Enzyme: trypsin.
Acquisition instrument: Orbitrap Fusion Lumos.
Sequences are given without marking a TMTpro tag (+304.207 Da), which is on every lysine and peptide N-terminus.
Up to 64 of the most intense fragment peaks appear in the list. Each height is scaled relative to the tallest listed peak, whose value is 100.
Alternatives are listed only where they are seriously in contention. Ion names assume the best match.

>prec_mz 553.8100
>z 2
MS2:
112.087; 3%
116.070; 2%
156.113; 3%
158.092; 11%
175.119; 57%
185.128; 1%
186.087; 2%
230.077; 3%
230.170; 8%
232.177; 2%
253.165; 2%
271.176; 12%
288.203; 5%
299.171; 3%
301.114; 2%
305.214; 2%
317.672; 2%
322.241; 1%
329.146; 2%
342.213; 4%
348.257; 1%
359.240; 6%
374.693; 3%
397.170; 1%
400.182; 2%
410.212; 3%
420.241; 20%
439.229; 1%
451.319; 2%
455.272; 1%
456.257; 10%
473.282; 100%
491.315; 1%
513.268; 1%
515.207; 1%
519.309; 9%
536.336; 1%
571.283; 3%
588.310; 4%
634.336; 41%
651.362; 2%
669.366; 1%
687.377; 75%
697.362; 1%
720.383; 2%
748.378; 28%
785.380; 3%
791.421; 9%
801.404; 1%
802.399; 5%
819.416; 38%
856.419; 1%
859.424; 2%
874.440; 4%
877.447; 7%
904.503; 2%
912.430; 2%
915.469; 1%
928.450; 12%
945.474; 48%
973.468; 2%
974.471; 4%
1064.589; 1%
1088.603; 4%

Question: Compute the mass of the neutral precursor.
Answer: The m/z less the proton mass (1.00728), all multiplied by 2, is 1105.605 Da.

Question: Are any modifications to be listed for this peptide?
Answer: The answer is no.

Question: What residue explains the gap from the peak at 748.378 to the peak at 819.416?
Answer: A difference of 71.038 is observed; it matches alanine (A), residue mass 71.037.

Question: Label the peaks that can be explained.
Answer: R-NH3 immonium = 112.09 | y1-NH3+ = 158.09 | y1+ = 175.12 | internal AL = 185.13 | internal NA = 186.09 | internal DN = 230.08 | y2-NH3+ = 271.18 | y2+ = 288.20 | internal NAL = 299.17 | internal DNA = 301.11 | intact tag = 305.21 | internal VDN = 329.15 | y3-NH3+ = 342.21 | y3+ = 359.24 | internal VDNA = 400.18 | b1+ = 420.24 | y4-H2O+ = 455.27 | y4-NH3+ = 456.26 | y4+ = 473.28 | a2+ = 491.32 | b2+ = 519.31 | y5-NH3+ = 571.28 | y5+ = 588.31 | b3+ = 634.34 | y6-H2O+ = 669.37 | y6+ = 687.38 | a4+ = 720.38 | b4+ = 748.38 | a5+ = 791.42 | b5-H2O+ = 801.40 | b5+ = 819.42 | b6-NH3+ = 915.47

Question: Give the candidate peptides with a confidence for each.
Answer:
  DVDNALR 99%